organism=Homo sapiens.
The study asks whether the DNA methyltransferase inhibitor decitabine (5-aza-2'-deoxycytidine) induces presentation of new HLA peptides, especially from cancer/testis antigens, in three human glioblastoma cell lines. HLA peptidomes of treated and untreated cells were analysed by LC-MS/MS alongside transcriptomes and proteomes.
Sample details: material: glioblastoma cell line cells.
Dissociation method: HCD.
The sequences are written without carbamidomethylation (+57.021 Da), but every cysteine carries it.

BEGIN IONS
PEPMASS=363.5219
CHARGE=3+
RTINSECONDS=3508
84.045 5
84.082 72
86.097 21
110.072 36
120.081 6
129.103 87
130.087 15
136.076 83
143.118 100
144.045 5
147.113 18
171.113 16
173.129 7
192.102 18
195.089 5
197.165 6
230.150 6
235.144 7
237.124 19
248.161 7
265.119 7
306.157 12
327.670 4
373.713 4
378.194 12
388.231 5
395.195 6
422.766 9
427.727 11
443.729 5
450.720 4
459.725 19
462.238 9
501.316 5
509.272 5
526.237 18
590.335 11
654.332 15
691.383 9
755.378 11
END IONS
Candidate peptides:
1. AVYTKMM[Oxidation]TK, 90%
2. AVYTKM[Oxidation]MTK, 10%
These differ only in where the modification sits.
Molecular formula: C47H81N11O14S2
Calculated monoisotopic mass: 1087.5406 Da
Error: +3.0 ppm
Explained intensity: 78%
Bond coverage: 7 of 8
Neutral mass: 1087.544 Da
Order not fixed by the main ion series: A1-V2
Peaks accounted for (first sequence): a2 = 143.118 | y1-H2O = 129.103 | immonium Y = 136.076 | immonium K-NH3 = 84.082 | y7²⁺ = 459.725 | int(YT-CO) = 237.124 | y1 = 147.113 | y4 = 526.237 | b2 = 171.113 | y1-NH3 = 130.087 | y5 = 654.332 | y6²⁺ = 378.194 | y6 = 755.378 | y5-CH4SO = 590.335 | y7-CH4SO²⁺ = 427.727 | y4-CH4SO = 462.238 | y6-CH4SO = 691.383 | y2 = 248.161 | int(YT) = 265.119 | y2-H2O = 230.150 | y3 = 395.195 | y5²⁺ = 327.670 | y7-H2O²⁺ = 450.720